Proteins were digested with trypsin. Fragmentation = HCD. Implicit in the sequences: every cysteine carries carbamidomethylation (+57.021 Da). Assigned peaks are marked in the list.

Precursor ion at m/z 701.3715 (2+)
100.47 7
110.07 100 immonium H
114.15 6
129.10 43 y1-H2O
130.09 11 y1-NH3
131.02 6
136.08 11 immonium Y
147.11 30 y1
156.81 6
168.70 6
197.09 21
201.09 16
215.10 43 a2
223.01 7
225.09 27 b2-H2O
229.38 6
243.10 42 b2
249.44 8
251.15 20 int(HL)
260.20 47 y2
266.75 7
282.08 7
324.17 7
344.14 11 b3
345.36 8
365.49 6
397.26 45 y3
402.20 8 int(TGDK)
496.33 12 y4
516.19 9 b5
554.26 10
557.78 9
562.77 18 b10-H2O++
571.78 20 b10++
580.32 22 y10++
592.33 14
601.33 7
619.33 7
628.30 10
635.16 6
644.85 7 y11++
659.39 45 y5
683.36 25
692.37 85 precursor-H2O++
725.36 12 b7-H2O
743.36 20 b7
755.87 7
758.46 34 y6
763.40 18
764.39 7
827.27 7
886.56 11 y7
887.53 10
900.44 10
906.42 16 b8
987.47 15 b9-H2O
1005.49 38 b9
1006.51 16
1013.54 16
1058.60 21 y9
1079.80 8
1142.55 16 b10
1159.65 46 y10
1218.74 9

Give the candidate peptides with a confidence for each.
[Acetyl]-AETGDKVYVHLK
Confidence: 99%

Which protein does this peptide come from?
Ceruloplasmin (CP, P00450), residues 99 to 110.

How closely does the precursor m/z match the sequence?
The mass error is -1.1 ppm, as the calculated m/z is 701.3723.

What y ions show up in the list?
y1, y2, y3, y4, y5, y6, y7, y9, y10 and y11.

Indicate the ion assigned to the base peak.
That peak, m/z 110.07, is immonium H: the immonium ion of histidine.